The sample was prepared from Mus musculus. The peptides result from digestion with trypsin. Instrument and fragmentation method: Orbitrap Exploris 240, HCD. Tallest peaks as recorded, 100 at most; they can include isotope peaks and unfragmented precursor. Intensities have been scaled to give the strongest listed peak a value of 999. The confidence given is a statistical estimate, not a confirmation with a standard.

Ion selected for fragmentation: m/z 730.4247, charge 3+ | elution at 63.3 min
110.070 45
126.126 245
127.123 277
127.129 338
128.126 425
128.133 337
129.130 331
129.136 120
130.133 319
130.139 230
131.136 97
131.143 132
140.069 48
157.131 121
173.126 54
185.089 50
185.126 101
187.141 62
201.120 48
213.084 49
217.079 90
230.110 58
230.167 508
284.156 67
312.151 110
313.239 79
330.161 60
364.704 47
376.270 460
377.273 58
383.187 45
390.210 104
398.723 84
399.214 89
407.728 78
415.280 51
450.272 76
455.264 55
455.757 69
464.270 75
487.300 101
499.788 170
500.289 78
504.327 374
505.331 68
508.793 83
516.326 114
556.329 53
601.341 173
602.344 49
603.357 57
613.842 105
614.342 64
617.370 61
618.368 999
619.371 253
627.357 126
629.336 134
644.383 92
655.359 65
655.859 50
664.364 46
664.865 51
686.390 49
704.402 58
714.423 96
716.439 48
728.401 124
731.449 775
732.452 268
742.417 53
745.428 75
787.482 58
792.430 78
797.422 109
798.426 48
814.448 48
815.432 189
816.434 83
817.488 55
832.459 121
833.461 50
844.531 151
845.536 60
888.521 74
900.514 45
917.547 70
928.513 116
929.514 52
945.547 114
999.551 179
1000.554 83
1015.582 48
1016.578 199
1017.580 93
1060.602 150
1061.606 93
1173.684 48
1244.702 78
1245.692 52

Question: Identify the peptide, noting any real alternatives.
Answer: QTGK(+229.16)TSIAIDTIINQK(+229.16)
Certainty: confident

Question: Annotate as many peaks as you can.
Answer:
* 126.126 = reporter ion
* 127.123 = reporter ion
* 127.129 = reporter ion
* 128.126 = reporter ion
* 128.133 = reporter ion
* 129.130 = reporter ion
* 129.136 = reporter ion
* 130.133 = reporter ion
* 130.139 = reporter ion
* 131.136 = reporter ion
* 131.143 = reporter ion
* 157.131 = internal-IA-CO
* 173.126 = internal-SI-CO
* 185.126 = internal-IA
* 201.120 = internal-SI
* 213.084 = b2-NH3
* 217.079 = internal-DT
* 230.110 = b2
* 230.167 = intact tag
* 312.151 = internal-IDT-H2O
* 330.161 = internal-IDT
* 364.704 = b5-NH3++
* 376.270 = y1
* 377.273 = y1 isotope
* 407.728 = b6-H2O++
* 415.280 = internal-GK(+229.16)
* 464.270 = b7-H2O++
* 487.300 = y2-NH3
* 499.788 = b8-H2O++
* 500.289 = b8-H2O++ isotope
* 504.327 = y2
* 505.331 = y2 isotope
* 508.793 = b8++
* 516.326 = internal-TGK(+229.16)
* 556.329 = b9-H2O++
* 601.341 = y3-NH3
* 602.344 = y3-NH3 isotope
* 603.357 = internal-GK(+229.16)TS
* 613.842 = b10-H2O++
* 614.342 = b10-H2O++ isotope
* 617.370 = internal-TGK(+229.16)T
* 618.368 = y3
* 619.371 = y3 isotope
* 627.357 = b4-NH3
* 644.383 = b4
* 664.364 = b11-H2O++
* 664.865 = b11-H2O++ isotope
* 714.423 = y4-NH3
* 728.401 = b5-NH3
* 745.428 = b5
* 814.448 = b6-H2O
* 815.432 = b6-NH3
* 816.434 = b6-NH3 isotope
* 832.459 = b6
* 833.461 = b6 isotope
* 844.531 = y5
* 845.536 = y5 isotope
* 917.547 = a7
* 928.513 = b7-NH3
* 929.514 = b7-NH3 isotope
* 945.547 = b7
* 999.551 = b8-NH3
* 1000.554 = b8-NH3 isotope
* 1016.578 = b8
* 1017.580 = b8 isotope
* 1060.602 = y7
* 1061.606 = y7 isotope
* 1173.684 = y8

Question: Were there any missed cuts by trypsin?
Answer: 1 in total, after K4.